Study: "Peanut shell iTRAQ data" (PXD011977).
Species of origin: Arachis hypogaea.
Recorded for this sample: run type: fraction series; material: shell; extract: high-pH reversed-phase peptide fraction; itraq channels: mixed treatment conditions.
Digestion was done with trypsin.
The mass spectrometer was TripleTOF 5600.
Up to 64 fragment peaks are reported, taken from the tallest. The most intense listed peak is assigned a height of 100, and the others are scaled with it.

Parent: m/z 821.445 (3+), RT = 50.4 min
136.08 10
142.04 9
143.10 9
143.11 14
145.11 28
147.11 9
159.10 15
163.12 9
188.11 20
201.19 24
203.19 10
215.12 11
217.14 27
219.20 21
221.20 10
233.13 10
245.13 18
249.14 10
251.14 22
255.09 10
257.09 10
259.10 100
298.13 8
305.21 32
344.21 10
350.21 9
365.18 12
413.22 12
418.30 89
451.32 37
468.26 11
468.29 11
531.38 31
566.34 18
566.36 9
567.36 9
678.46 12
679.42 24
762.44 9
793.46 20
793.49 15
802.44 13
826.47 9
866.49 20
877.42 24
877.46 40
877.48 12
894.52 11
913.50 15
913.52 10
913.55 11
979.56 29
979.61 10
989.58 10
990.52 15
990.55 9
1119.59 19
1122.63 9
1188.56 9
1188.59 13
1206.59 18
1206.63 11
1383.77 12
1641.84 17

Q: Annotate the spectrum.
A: 451.32 (y1), 566.34 (y2), 679.42 (y3), 913.52 (y5), 793.46 (y11++), 418.30 (b1), 762.44 (b4), 877.46 (b5), 990.55 (b6), 1119.59 (b7), 1206.63 (b8), 1188.59 (b8-H2O), 305.21 (whole tag)

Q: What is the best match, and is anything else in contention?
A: (itraq8)-ISQEDLESPFVSFLDK(itraq8) [99%]